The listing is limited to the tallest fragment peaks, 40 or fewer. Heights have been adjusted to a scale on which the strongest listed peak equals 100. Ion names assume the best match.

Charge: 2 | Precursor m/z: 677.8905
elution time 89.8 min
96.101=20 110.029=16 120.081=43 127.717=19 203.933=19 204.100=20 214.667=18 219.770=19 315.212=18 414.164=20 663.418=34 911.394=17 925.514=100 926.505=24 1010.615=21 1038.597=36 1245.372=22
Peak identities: b8+ 925.514, imm. F 120.081, b9+ 1038.597, b6+ 663.418, y3+ 204.100
Rank 1: HLLLSVFDLLGGA
Probability: 90%
Also possible: -
Error: +0.6 ppm | Bond coverage: 4 of 12 | Organism: Aspergillus brasiliensis | Observed mass: 1353.766 Da | Order taken from the database: H1-V6, F7-D8, G11-A13

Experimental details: The sample was obtained from Aspergillus brasiliensis CBS 101740. The sample: strain: CBS 101740; material: conidia; treatment: untreated control; dose: 0 J/cm2. Digestion of the proteins employed trypsin. The data come from Q Exactive HF.